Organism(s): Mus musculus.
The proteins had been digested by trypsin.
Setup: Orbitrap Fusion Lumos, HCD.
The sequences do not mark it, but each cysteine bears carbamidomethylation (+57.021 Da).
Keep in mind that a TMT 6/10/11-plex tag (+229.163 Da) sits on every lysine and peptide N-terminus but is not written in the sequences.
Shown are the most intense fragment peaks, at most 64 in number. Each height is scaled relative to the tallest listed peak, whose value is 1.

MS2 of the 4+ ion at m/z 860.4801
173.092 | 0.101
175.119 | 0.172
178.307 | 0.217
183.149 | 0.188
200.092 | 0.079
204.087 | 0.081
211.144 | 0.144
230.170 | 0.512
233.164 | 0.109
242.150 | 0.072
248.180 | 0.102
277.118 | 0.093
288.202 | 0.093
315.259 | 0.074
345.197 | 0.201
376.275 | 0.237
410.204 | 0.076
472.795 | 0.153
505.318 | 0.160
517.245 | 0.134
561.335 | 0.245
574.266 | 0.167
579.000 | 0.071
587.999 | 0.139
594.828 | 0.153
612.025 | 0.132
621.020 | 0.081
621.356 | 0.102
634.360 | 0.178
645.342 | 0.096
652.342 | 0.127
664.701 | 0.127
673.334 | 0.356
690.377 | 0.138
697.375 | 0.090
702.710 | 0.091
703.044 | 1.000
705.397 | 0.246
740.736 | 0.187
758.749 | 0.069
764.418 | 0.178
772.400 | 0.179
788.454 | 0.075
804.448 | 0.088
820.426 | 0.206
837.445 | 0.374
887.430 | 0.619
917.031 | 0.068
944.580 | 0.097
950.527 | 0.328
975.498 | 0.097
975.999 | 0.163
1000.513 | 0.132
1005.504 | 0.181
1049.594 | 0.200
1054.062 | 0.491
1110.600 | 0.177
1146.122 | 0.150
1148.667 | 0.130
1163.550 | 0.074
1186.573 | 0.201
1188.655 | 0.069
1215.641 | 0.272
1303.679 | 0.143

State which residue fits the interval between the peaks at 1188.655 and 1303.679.
The observed gap, 115.024, agrees with the residue mass of aspartate (D), 115.027.

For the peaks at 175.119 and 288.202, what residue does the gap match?
The residue mass of leucine or isoleucine (L/I) is 113.084, which matches the gap of 113.083.

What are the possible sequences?
IKEDEDDKTVMDLAVVLFETATLR
Probability correct: 0.99
Other candidates: none

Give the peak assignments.
173.09	internal TA
175.12	y1
230.17	cleaved tag
277.12	internal FE
288.20	y2
315.26	a1
472.80	b4 2+
561.34	y5
588.00	b9 3+
594.83	b6 2+
621.02	b10 3+
621.36	b10 3+ isotope
652.34	b7 2+
664.70	b11 3+
690.38	y6
703.04	b12 3+
740.74	b13 3+
764.42	b14 3+
820.43	y7-NH3
837.45	y7
944.58	b4
950.53	y8
1049.59	y9
1054.06	b12 2+
1110.60	b13 2+
1146.12	b14 2+
1148.67	y10
1188.66	b6
1303.68	b7

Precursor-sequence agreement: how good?
The mass error is -0.7 ppm, as the calculated m/z is 860.4807.

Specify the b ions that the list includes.
b4, b6, b7, b9, b10, b11, b12, b13 and b14.